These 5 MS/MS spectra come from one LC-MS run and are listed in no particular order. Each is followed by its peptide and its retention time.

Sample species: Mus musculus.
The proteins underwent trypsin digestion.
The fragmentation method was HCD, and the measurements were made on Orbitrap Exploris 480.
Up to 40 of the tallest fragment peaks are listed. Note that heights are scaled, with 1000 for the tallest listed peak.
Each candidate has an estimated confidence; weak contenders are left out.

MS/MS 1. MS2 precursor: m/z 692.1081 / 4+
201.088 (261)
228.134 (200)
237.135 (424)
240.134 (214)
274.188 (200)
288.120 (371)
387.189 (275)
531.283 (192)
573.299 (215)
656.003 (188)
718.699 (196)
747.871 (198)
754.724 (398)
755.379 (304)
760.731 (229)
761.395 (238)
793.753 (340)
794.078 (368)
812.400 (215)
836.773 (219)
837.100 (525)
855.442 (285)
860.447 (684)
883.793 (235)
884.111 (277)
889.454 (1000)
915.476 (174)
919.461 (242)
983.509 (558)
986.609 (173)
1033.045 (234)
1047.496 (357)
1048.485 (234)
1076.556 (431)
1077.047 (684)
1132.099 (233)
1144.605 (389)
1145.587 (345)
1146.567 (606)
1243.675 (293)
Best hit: VSAEVQSVKEEQAHVEQEVKQEVR (confidence 0.99)
Marked peaks:
mz,ion
201.088,AE internal
228.134,VQ internal
237.135,HV internal
240.134,b3-H2O+
274.188,y2+
288.120,SAE internal
387.189,b4+
656.003,y16+++
760.731,y19+++
793.753,y20+++
836.773,y21+++
837.100,y21+++ 13C
860.447,y22+++
889.454,y23+++
919.461,y15++
983.509,y16++
1033.045,y17++
1076.556,y18++
1144.605,y9+
1243.675,y10+
Retention time: 79.3 min

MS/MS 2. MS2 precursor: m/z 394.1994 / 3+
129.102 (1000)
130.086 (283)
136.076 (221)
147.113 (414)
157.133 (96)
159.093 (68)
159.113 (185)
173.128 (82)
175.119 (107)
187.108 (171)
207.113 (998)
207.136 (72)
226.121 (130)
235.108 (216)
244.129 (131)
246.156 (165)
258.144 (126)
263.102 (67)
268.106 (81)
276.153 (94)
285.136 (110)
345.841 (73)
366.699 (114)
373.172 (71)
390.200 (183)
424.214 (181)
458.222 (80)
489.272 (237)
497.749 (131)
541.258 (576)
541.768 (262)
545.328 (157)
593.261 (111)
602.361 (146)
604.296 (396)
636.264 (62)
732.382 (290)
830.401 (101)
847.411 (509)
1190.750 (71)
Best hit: VSFDKDVNEK (confidence 0.99)
Marked peaks:
mz,ion
129.102,y1-H2O+
130.086,y1-NH3+
147.113,y1+
159.113,a2+
187.108,b2+
207.113,SF-CO internal
235.108,SF internal
244.129,DK internal
258.144,y2-H2O+
263.102,FD internal
276.153,y2+
366.699,y6++
373.172,y3-NH3+
390.200,y3+
424.214,y7++
458.222,DKDV internal
489.272,y4+
497.749,y8++
541.258,y9++
604.296,y5+
732.382,y6+
830.401,y7-NH3+
847.411,y7+
Retention time: 37.0 min

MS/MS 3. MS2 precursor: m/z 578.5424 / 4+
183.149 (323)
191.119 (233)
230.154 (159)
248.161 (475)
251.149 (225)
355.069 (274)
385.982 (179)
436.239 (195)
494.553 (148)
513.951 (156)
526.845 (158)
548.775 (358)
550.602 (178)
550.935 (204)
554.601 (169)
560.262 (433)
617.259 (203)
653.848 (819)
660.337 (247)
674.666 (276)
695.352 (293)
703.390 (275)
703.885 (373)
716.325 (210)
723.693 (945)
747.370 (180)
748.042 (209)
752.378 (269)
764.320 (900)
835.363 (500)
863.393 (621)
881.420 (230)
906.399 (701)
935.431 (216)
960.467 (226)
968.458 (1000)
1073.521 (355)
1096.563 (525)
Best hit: AAFERESDVPLKSEEFEVTK (confidence 0.99)
Marked peaks:
mz,ion
230.154,y2-H2O+
248.161,y2+
436.239,y11+++
548.775,y9++
653.848,y11++
674.666,y17+++
703.390,y12++
723.693,y18+++
747.370,y19+++
752.378,y6+
881.420,y7+
906.399,b8+
968.458,y8+
1096.563,y9+
Retention time: 73.7 min

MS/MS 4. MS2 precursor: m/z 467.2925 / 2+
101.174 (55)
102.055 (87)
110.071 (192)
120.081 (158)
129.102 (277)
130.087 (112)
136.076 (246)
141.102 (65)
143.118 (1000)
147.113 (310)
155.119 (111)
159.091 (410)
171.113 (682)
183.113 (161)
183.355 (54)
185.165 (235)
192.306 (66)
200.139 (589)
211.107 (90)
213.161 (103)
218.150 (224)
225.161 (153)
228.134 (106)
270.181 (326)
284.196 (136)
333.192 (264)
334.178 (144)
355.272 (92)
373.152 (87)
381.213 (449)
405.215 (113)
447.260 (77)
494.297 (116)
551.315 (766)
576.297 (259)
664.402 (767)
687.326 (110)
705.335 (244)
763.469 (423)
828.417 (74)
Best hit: GLVLGIYAK (confidence 0.99)
Marked peaks:
mz,ion
129.102,y1-H2O+
130.087,y1-NH3+
136.076,imm. Y
143.118,a2+
147.113,y1+
171.113,b2+
185.165,LV-CO internal
200.139,y2-H2O+
213.161,LV internal
218.150,y2+
270.181,b3+
284.196,LGI internal
334.178,GIY internal
381.213,y3+
405.215,GIYA internal
447.260,LGIY internal
494.297,y4+
551.315,y5+
664.402,y6+
763.469,y7+
Retention time: 85.8 min

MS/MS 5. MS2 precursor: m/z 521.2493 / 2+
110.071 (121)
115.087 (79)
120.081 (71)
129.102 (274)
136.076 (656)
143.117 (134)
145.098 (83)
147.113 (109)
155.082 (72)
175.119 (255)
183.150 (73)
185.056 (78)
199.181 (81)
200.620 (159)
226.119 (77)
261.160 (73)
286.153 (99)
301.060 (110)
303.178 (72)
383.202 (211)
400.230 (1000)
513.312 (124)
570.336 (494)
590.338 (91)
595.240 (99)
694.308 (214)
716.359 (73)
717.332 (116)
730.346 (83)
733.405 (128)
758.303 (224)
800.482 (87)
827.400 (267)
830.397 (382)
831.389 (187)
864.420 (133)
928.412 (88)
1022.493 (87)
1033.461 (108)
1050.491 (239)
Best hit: LGIYEDM(ox)GK (confidence 0.99)
Marked peaks:
mz,ion
129.102,y1-H2O+
136.076,imm. Y
143.117,a2+
147.113,y1+
595.240,y5+
694.308,y6-CH4SO+
758.303,y6+
831.389,b8-CH4SO+
928.412,y8+
Retention time: 49.4 min